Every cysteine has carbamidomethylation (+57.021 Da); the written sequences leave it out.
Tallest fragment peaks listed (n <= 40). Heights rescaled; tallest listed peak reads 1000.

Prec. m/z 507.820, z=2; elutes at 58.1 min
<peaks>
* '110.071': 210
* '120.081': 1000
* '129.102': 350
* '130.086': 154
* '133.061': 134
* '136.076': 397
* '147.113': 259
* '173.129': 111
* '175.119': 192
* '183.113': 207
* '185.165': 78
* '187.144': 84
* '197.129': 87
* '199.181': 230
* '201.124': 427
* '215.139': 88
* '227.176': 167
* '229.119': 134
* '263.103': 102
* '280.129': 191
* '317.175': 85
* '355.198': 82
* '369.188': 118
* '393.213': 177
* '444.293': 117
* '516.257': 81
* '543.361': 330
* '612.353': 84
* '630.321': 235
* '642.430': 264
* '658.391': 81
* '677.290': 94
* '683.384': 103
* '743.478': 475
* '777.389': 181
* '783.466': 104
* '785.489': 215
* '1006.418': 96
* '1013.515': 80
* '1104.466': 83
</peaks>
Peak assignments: y1 = 175.119 | y4 = 444.293 | y5 = 543.361 | y6 = 642.430 | y7 = 743.478 | b4-H2O = 355.198
Proposed sequence: TGLTVVAVVR [0.98]
Modified residues: none | Elemental formula: C45H83N13O13 | Calculated mass: 1013.6233 Da | Backbone bonds with an ion: 5 of 9 | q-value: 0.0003 | Residues whose order the peaks leave open: T1-L3, A7-V9

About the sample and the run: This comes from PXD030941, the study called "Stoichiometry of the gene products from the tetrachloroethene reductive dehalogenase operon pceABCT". Enzymatic digestion was performed using trypsin. Which instrument? Orbitrap Exploris 480.